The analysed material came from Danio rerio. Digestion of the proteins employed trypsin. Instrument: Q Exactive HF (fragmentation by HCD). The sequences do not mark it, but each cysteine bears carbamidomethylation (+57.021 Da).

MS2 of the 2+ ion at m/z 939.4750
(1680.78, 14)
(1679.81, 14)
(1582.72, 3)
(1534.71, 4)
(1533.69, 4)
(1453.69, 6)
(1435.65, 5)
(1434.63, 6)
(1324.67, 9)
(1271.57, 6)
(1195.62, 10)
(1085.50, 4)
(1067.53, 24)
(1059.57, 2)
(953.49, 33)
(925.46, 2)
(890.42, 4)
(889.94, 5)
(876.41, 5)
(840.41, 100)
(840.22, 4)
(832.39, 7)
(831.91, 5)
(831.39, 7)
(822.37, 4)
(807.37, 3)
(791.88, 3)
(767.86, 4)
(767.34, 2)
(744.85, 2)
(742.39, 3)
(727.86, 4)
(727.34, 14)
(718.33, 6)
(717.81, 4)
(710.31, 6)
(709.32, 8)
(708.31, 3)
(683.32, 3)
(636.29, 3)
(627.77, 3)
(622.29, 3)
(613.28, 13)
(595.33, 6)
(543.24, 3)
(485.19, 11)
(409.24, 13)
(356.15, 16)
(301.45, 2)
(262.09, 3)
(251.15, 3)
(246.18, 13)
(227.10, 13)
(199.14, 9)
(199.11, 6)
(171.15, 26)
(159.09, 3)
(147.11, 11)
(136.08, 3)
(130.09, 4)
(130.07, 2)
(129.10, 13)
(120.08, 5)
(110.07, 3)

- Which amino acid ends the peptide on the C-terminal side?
  That is lysine (K).

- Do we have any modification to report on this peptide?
  No, nothing to report.

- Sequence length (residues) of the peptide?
  15 residues long.

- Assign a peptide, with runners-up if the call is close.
  VVPEEEKNPNFWYVK (0.99)

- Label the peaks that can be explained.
  Imm-F at 120.08, y1-H2O at 129.10, y1-NH3 at 130.09, Imm-Y at 136.08, y1 at 147.11, Imm-W at 159.09, a2 at 171.15, int PE-CO at 199.11, b2 at 199.14, int PE at 227.10, y2 at 246.18, int PEE at 356.15, y3 at 409.24, int PEEE at 485.19, y4 at 595.33, int PEEEK at 613.28, b6 at 683.32, int PNFWY at 708.31, y5 at 742.39, y12++ at 791.88, y13-H2O++ at 831.39, y13-NH3++ at 831.91, y13++ at 840.41, y14++ at 889.94, b8 at 925.46, y7 at 953.49, y8 at 1067.53, y9 at 1195.62, y10 at 1324.67, y11 at 1453.69, y13 at 1679.81